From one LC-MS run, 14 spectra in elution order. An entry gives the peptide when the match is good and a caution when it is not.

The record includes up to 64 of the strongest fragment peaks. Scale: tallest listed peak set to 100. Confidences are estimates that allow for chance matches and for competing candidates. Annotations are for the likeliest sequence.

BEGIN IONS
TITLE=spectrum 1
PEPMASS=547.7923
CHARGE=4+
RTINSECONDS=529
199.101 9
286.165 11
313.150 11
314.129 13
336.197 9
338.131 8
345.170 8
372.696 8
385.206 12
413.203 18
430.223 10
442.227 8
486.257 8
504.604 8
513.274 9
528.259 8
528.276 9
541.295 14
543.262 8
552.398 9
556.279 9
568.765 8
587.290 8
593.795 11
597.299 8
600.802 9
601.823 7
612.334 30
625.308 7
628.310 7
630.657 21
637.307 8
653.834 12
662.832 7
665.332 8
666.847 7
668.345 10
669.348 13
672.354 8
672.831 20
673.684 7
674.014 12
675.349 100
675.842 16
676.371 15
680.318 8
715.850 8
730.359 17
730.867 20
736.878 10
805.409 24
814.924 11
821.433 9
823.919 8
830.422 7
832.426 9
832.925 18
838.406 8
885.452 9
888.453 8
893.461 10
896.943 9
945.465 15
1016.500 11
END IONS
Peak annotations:
y12(2+)	675.349
b6	612.334
y17(3+)	630.657
y13-17(2+)	730.867
internal-PESV	413.203
y13-18(2+)	730.359
y17(2+)	945.465
internal-TNP	313.150
y16(2+)	896.943
y5-18	528.276
y15(2+)	832.426
internal-KPES	442.227
y16-17(2+)	888.453
y15-17(2+)	823.919
y12-17(2+)	666.847
Putative IDs:
1. GIKPESVQPHRPTTNPNTSK (confidence 0.85)
2. another sequence or form (confidence 0.15)
Monoisotopic mass: 2187.1396 Da | Order taken from the database: G1-K3, V7-Q8, P9-K20

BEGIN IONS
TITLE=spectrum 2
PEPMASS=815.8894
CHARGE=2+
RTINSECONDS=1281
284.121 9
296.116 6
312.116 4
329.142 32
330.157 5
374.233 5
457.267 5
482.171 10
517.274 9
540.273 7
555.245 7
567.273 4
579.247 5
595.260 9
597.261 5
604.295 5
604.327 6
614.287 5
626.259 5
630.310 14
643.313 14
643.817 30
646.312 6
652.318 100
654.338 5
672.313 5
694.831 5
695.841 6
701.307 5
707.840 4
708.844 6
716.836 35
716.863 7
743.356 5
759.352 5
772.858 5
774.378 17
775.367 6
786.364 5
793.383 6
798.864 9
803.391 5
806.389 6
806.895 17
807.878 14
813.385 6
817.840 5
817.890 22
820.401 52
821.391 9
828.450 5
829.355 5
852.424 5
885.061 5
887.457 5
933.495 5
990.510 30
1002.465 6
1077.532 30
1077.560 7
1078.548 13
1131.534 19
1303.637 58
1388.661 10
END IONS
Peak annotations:
y9	1131.534
y6	774.378
p-17(2+)	806.895
y10(2+)	630.310
y11	1388.661
y4	517.274
y5	646.312
p-18(2+)	806.389
y11(2+)	694.831
b6	743.356
y7	887.457
Putative IDs:
1. LQEKEDLQELNDR as its M+1 isotope (confidence 0.35)
2. LQ(+0.98)EKEDLQELNDR (confidence 0.25)
3. another sequence or form (confidence 0.40)

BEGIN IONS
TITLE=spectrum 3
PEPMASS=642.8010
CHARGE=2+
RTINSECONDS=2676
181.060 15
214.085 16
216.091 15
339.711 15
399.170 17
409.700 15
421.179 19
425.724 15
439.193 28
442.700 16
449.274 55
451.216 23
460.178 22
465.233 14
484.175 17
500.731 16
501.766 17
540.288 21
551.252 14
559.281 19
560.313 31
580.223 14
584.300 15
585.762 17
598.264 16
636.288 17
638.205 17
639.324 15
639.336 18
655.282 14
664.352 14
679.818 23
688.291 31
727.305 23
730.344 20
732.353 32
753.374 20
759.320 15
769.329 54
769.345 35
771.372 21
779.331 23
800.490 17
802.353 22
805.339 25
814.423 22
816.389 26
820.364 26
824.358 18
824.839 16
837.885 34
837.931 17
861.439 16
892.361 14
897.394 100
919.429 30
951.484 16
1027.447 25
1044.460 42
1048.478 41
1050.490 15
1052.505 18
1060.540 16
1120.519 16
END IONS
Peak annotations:
b10	1048.478
b9	919.429
b8	820.364
b9-18(2+)	451.216
b8-18	802.353
y10	1052.505
y4	465.233
b11-18(2+)	551.252
Putative IDs:
1. TMKPGSMSVEAF (confidence 0.65)
2. another sequence or form (confidence 0.35)

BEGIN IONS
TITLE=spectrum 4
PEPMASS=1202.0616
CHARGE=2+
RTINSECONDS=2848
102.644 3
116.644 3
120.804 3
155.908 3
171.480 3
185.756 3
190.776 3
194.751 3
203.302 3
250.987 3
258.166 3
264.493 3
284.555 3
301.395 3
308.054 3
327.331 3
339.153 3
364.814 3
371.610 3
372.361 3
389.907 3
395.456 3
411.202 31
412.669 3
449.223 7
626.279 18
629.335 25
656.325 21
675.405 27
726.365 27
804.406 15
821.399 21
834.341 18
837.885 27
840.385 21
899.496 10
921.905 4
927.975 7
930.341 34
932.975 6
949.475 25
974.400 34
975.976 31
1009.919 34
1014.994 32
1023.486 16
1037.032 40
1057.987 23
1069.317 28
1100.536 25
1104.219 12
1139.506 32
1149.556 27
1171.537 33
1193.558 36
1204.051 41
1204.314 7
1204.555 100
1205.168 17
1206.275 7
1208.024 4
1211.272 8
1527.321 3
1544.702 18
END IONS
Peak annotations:
p-17(2+)	1193.558
b4	411.202
y7	675.405
y21-18(2+)	1149.556
b10	1100.536
b8	840.385
y9	899.496
Putative IDs:
1. SSHVTNVDFLC(+57.02)EDSHLISTGGK (confidence 0.55)
2. another sequence or form (confidence 0.45)

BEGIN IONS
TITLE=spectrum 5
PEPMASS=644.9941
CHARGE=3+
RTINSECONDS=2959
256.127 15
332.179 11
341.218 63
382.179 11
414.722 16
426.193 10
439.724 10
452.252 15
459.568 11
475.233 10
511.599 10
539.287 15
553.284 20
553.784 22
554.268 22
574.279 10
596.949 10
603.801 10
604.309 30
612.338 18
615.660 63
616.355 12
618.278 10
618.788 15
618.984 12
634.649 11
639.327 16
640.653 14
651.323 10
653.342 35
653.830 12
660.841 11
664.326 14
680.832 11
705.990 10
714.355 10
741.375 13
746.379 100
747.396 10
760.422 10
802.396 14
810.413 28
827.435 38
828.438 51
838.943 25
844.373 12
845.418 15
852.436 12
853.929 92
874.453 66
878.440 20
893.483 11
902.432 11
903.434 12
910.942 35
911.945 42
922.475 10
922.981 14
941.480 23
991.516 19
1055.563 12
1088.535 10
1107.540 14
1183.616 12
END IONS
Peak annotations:
y16(2+)	874.453
y3	341.218
y17(3+)	615.660
y7 M+1	828.438
y7	827.435
y7-17	810.413
y15(2+)	838.943
y8	941.480
b11(2+) M+1	553.784
b11(2+)	553.284
b9	878.440
b10	991.516
b7	612.338
b3	256.127
y4-17	452.252
y17(2+)	922.981
y10	1183.616
y5	616.355
b5-18	382.179
y11(2+)	660.841
b11-17	1088.535
b9(2+)	439.724
Putative IDs:
1. SPAGSIVHELNPNFQPPK as its M+1 isotope (confidence 0.75)
2. another sequence or form (confidence 0.25)

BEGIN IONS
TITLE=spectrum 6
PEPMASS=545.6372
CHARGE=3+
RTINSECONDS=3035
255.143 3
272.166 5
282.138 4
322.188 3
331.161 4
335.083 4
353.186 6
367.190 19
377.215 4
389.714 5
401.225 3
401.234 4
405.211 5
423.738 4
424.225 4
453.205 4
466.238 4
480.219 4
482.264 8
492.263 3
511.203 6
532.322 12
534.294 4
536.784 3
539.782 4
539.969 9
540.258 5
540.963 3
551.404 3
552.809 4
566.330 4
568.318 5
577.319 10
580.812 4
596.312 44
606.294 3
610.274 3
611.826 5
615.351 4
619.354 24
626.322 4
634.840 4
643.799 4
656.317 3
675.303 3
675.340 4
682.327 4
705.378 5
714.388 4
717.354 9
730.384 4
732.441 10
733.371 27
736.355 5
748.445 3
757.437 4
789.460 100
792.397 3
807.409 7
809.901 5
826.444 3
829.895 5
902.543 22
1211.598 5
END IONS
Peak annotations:
y7	789.460
b5	596.312
b6	733.371
y5	619.354
y8	902.543
b6(2+)	367.190
y4	532.322
y6	732.441
p-17(3+)	539.969
internal-GISF	405.211
a6	705.378
y10-18(2+)	568.318
y11-17(2+)	626.322
y11(2+)	634.840
internal-N(+0.98)NHI	480.219
y2-17	255.143
Putative IDs:
1. RLPN(+0.98)NHIGISFIPR (confidence 0.85)
2. RLPNN(+0.98)HIGISFIPR (confidence 0.15)
Monoisotopic mass: 1633.9053 Da | Order taken from the database: R1-P3, N4-N5, F11-R14

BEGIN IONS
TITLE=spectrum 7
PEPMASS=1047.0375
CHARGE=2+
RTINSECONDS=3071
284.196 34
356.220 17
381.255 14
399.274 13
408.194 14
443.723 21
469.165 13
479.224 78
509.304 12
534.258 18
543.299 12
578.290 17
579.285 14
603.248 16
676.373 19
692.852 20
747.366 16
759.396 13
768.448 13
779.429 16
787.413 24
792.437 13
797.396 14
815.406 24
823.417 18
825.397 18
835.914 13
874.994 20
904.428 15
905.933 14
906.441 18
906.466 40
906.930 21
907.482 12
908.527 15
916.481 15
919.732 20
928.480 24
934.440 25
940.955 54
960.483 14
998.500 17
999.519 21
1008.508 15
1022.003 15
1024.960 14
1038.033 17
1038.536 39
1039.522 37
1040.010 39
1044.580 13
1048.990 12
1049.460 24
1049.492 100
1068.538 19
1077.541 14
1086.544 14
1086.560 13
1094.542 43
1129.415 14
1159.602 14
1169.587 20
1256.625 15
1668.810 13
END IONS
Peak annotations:
y4	479.224
y18(2+)	940.955
y10	1094.542
y8	906.466
p-17(2+)	1038.536
b3	284.196
a8	787.413
b8	815.406
b10	999.519
b12-18	1169.587
b11-18	1068.538
y15-18(2+)	825.397
y5	578.290
p-18(2+)	1038.033
b13-18	1256.625
b8-18	797.396
y3	408.194
b11	1086.560
b6-18	509.304
Putative IDs:
1. VIAAATQC(+57.02)ALSTSQLVAC(+57.02)TK (confidence 0.90)
Monoisotopic mass: 2092.0657 Da | Order taken from the database: V1-I2, A4-C8, A9-L10, S13-L15, C18-K20

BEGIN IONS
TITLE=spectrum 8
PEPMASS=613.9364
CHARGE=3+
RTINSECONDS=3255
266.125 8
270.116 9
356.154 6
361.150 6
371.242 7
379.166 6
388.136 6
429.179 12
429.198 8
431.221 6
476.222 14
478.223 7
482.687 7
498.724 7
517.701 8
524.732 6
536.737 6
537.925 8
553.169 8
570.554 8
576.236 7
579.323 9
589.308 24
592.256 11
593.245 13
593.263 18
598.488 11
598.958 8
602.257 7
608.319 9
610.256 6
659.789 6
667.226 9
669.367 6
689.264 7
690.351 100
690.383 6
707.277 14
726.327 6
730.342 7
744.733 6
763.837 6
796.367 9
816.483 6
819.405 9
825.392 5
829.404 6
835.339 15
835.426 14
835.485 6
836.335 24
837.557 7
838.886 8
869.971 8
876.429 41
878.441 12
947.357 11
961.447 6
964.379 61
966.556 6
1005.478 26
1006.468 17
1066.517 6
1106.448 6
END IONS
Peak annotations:
y5	690.351
b7	964.379
y6	876.429
y7	1005.478
y4	589.308
b6	835.339
y3	476.222
b5	707.277
b4	592.256
b7-17	947.357
b2	266.125
b7(2+)	482.687
b5-18	689.264
Putative IDs:
1. HQYYN(+0.98)QEWTLWDR (confidence 0.95)
Monoisotopic mass: 1838.8012 Da | Order taken from the database: H1-Q2, W11-R13

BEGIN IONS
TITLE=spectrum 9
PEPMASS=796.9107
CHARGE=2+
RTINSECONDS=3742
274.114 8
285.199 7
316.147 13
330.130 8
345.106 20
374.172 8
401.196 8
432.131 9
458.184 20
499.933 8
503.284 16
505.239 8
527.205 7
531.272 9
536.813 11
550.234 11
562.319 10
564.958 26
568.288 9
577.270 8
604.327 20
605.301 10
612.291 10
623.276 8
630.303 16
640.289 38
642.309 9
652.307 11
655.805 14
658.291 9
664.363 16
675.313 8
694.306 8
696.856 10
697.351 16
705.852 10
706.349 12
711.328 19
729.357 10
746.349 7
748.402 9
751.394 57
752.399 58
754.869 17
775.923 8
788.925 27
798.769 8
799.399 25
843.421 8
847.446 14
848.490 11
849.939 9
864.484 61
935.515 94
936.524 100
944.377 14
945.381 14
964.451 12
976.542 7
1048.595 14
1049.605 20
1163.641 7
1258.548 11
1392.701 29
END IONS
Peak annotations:
y8 M+1	936.524
y8	935.515
y7	864.484
y6	751.394
b6-18	640.289
y12	1392.701
y5	604.327
internal-IN(+0.98)DN	458.184
b7-18	711.328
y4	503.284
y9	1048.595
y7-17	847.446
b3	316.147
y12(2+)	696.856
b5-18	527.205
Putative IDs:
1. SIN(+0.98)DNIAIFTEVQK (confidence 0.65)
2. SINDN(+0.98)IAIFTEVQK (confidence 0.35)

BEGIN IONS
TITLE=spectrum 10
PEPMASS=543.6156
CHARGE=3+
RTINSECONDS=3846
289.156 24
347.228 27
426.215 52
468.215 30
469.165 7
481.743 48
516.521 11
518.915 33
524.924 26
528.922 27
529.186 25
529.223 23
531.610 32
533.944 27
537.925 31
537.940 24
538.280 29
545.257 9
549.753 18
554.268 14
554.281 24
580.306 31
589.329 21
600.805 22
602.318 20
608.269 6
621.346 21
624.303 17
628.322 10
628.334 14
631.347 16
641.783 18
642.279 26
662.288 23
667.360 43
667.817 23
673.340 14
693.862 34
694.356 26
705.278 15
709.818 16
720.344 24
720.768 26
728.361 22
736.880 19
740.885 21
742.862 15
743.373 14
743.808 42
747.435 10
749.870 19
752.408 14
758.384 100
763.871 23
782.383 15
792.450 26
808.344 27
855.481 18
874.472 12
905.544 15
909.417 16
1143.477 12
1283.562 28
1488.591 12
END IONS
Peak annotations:
y12(2+)	758.384
y3	426.215
y5	667.360
y11(2+)	693.862
y9(2+)	580.306
y4	554.281
y2	289.156
p-17(3+)	537.940
y12-17(2+)	749.870
y10-17(2+)	628.322
Putative IDs:
1. LENLLLLDLQHNR with a calcium ion in place of two protons (+37.947 Da); the site is not settled (confidence 0.90)

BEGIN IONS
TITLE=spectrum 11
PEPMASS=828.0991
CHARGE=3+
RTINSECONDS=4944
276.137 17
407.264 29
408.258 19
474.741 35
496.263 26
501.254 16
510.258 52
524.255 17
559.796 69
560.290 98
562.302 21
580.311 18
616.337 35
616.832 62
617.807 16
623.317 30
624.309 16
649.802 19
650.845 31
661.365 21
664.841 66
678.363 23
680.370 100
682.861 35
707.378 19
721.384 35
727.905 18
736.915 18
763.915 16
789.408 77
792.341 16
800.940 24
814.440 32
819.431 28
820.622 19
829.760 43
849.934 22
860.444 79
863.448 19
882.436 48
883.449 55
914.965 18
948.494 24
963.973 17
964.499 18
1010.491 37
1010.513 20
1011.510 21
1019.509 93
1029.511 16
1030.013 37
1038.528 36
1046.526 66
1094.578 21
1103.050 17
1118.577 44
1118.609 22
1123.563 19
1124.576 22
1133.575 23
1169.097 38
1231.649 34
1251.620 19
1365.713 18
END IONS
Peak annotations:
b13(2+)	680.370
b10	1019.509
b11(2+)	559.796
b10(2+)	510.258
y7	882.436
b11	1118.577
y8	1010.491
b19-17(2+)	1030.013
b19(2+)	1038.528
b12(2+)	616.337
b9(2+)	474.741
y11(2+)	682.861
b12	1231.649
b6	623.317
y3	407.264
b8	819.431
b15(2+)	800.940
b9	948.494
y9 M+1	1124.576
b16-17(2+)	849.934
y9(2+)	562.302
y9	1123.563
y10	1251.620
b14(2+)	736.915
b14-18(2+)	727.905
b20-18(2+)	1103.050
b10-18(2+)	501.254
y10-17(2+)	617.807
b19-18(2+)	1029.511
Putative IDs:
1. SLHVADPVEAVLQLQDC(+57.02)SIFIK (confidence 0.90)
Monoisotopic mass: 2481.2937 Da | Order taken from the database: S1-D6, P7-V8, D16-I19, F20-K22

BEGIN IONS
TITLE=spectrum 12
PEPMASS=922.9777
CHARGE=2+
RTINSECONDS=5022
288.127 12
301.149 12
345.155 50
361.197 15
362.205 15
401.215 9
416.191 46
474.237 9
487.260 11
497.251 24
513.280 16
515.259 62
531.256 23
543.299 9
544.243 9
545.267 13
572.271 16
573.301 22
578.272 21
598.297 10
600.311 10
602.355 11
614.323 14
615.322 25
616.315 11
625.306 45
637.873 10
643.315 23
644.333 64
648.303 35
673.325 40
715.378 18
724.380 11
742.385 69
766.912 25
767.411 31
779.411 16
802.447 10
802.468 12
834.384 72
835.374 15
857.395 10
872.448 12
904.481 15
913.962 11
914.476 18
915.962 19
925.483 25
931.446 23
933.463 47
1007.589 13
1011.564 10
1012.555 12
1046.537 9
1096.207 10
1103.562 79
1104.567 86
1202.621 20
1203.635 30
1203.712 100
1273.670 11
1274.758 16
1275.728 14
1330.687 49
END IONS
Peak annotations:
y9 M+1	1104.567
y9	1103.562
y6	834.384
b8	742.385
b5	515.259
b3	345.155
y12	1330.687
y7	933.463
b4	416.191
b7-18	625.306
y5	648.303
y10 M+1	1203.635
a7	615.322
b5-18	497.251
b7	643.315
y10	1202.621
y13(2+)	715.378
y15(2+)	779.411
b6	572.271
y2	361.197
y16(2+)	872.448
b8-18	724.380
p-18(2+)	913.962
y11	1273.670
b11	1011.564
y8	1046.537
Putative IDs:
1. TWGAVGAVGLVWATDWR (confidence 0.99)
Monoisotopic mass: 1843.9370 Da | Order taken from the database: A13-D15, W16-R17

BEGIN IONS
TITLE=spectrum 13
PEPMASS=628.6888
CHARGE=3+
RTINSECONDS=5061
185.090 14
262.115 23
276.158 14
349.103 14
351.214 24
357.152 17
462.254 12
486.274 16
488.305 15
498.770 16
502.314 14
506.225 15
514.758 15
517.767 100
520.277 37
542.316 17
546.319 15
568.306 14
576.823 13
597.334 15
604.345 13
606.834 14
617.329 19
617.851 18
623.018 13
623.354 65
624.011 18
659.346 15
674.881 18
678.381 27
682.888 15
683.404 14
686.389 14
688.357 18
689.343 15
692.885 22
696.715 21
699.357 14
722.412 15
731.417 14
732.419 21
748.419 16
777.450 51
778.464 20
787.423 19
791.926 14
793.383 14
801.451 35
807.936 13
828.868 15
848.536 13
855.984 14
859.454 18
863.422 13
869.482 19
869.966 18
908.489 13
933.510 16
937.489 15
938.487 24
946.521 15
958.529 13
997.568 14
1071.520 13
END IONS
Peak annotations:
y4	520.277
b7	801.451
y6	732.419
y7	869.482
b5	617.329
b11-17(2+)	617.851
b6	688.357
y9(2+)	542.316
y13(2+)	748.419
b13-18(2+)	722.412
b12(2+)	682.888
b10-17(2+)	568.306
b13(2+)	731.417
b9-18	997.568
y2	276.158
p-17(3+)	623.018
b10(2+)	576.823
Putative IDs:
1. (+26.02)-KFSLDALITHVLPFEK (confidence 0.45)
2. another sequence or form (confidence 0.55)

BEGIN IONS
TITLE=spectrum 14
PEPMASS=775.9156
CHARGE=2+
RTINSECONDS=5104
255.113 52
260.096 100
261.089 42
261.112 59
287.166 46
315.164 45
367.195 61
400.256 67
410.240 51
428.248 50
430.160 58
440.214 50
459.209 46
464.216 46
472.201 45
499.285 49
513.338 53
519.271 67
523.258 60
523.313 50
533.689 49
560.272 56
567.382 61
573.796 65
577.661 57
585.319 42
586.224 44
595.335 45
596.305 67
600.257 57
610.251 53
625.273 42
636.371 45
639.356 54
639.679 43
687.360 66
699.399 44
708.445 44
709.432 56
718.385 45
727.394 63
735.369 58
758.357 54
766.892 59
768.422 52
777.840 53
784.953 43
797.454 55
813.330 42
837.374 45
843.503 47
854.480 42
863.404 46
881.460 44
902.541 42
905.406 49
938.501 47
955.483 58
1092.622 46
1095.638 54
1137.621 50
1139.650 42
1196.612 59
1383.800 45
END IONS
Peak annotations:
b9-18	938.501
y10	1092.622
b4	459.209
y5	595.335
Putative IDs:
1. SIEELDGVLTSIFK (confidence 0.30)
2. another sequence or form (confidence 0.70)

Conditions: Organism(s): Homo sapiens. Sample details: material: esophagogastric junction tissue. The digestion used trypsin. Spectra from autoflex.